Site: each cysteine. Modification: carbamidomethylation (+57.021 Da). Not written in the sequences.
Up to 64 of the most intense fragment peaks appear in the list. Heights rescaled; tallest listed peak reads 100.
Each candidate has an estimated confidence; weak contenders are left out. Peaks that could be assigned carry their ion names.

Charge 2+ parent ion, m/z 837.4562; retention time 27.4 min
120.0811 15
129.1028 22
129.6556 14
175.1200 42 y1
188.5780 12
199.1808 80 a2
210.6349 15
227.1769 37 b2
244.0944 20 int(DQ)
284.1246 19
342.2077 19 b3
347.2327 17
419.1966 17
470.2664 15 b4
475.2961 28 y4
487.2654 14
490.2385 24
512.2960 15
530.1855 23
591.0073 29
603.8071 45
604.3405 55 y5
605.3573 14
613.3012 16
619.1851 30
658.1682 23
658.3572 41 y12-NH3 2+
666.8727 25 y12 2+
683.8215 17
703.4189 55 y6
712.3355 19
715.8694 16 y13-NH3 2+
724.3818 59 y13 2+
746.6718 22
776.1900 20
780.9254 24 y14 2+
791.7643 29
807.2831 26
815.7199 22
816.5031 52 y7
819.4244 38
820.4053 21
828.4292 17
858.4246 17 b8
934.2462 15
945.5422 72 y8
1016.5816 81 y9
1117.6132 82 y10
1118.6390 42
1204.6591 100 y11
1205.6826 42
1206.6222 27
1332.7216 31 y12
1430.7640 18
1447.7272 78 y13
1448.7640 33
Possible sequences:
1. LIDQSTAEIVETAKR (99%)
PTMs: none | Chemical formula: C71H124N20O26 | Calculated mass: 1672.8996 Da | Cleavages seen: 12 of 14 | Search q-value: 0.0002 | Measured neutral mass: 1672.898 Da

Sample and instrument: Protease for the digest: trypsin. Note that the data were acquired on LTQ Orbitrap Elite with HCD fragmentation.